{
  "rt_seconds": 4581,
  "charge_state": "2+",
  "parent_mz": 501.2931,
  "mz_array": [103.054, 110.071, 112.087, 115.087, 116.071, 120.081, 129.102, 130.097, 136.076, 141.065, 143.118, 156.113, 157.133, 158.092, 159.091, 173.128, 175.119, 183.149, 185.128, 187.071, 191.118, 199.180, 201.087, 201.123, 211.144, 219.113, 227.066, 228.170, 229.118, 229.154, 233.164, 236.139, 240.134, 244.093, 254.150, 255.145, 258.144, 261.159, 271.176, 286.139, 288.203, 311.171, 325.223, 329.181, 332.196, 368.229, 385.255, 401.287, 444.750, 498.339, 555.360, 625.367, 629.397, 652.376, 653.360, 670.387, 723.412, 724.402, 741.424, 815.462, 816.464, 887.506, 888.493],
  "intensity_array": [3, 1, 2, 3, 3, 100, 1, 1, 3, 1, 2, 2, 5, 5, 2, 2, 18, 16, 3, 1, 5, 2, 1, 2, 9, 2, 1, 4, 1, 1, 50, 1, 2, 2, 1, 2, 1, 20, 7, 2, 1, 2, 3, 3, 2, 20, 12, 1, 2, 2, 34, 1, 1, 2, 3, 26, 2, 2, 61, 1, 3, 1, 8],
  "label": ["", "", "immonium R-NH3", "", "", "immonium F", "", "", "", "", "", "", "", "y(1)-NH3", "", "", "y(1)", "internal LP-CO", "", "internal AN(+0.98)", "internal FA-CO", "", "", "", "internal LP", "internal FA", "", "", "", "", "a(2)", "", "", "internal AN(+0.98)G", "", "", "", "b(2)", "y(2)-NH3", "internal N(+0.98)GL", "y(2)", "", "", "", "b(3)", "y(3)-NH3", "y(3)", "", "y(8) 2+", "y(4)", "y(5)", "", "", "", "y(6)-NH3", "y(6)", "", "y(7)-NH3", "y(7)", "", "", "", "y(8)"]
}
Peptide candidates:
#1 LFAN(+0.98)GLPLR 0.99
Modifications: deamidation on N4
Calculated monoisotopic mass: 1000.5706 Da
Mass error: +1.1 ppm
Bond coverage: 8 of 8
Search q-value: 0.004
Source protein: Bm3738 (Bm1_42885, A0A0H5S9V5)
Neutral mass: 1000.572 Da

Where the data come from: Taxonomy: Brugia malayi. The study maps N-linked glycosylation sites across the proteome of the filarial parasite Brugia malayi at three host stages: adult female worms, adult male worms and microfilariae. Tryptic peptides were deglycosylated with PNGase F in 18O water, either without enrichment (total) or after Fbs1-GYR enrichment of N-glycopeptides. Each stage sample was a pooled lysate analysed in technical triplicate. The peptides come from proteins digested with trypsin. Instrument: Q Exactive; fragmentation: HCD.